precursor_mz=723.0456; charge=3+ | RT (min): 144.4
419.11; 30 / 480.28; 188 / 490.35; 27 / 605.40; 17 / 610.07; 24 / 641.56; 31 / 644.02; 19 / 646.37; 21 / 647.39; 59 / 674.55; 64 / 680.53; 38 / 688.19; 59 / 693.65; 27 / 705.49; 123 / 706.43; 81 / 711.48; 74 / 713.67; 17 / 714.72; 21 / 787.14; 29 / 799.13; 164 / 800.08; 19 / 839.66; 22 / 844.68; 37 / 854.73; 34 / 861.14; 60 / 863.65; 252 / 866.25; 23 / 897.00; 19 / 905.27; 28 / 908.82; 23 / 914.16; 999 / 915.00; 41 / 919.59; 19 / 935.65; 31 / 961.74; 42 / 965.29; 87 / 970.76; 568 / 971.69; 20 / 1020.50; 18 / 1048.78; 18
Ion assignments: 799.13 is y13(2+) | 863.65 is y14(2+) | 914.16 is y15(2+) | 970.76 is y16(2+)
Best hit: AGVITESEVQEIIDHFIMK[+8.0142]
How sure: 90%
Modifications: a heavy SILAC label on K19 | Chemical formula: C90[13C]6H155N21[15N]2O31S | Calculated monoisotopic mass: 2166.1122 Da | Precursor mass error: +1.3 ppm | Cleavages seen: 4 of 18 | Taxon: Staphylococcus aureus | Observed mass: 2166.115 Da | Order not shown by the fragments: A1-V3, S7-K19

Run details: The specimen is from Staphylococcus aureus subsp. aureus str. Newman. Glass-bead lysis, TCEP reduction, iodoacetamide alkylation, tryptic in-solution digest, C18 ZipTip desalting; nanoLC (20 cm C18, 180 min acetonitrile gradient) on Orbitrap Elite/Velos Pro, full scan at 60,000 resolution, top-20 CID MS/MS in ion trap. The proteins were cleaved with trypsin. Acquired with CID fragmentation. Fragment tolerance: 0.5 m/z.